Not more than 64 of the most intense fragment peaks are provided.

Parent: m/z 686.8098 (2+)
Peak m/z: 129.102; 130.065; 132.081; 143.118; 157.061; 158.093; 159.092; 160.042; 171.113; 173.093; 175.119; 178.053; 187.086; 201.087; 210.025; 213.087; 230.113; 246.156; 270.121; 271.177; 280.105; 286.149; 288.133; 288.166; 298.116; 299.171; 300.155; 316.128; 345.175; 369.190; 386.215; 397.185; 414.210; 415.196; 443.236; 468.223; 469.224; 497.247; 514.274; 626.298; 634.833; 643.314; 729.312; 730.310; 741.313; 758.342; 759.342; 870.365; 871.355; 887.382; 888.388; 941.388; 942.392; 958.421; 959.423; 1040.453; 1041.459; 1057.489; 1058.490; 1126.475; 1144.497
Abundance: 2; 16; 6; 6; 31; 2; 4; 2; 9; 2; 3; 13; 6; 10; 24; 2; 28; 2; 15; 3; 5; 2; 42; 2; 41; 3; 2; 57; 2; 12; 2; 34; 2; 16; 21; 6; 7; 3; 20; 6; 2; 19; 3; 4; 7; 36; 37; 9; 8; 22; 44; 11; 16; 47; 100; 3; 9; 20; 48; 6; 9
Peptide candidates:
- EWVAEDEAGRPN | very strong, 99%
Mods: none
Chemical formula: C58H85N17O22
Theoretical neutral mass: 1371.6055 Da
Error: -0.3 ppm
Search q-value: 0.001
Species: Amycolatopsis mediterranei
Stretches of unproven order: E1-W2, P11-N12
Assignments:
230.113 y(2)+ +PN
386.215 y(3)+ +R
443.236 y(4)+ +G
514.274 y(5)+ +A
643.314 y(6)+ +E
758.342 y(7)+ +D
887.382 y(8)+ +E
958.421 y(9)+ +A
1057.489 y(10)+ +V
316.128 b(2)+ +EW
415.196 b(3)+ +V
730.310 b(6)+ +AED
213.087 y(2)-NH3+
369.190 y(3)-NH3+
497.247 y(5)-NH3+
741.313 y(7)-NH3+
870.365 y(8)-NH3+
941.388 y(9)-NH3+
1040.453 y(10)-NH3+
298.116 b(2)-H2O+
397.185 b(3)-H2O+
468.223 b(4)-H2O+
1126.475 b(10)-NH3+
288.133 a(2)+
143.118 internal VA-CO
171.113 internal VA
173.093 internal AE-CO
201.087 internal AE
300.155 internal VAE
414.210 internal EAGR
159.092 Imm-W

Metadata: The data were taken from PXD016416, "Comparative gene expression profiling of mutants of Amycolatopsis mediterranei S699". Sampled organism(s): Amycolatopsis mediterranei S699. Experimental condition: material: cells. The enzyme used for digestion was trypsin. The instrument was Q Exactive.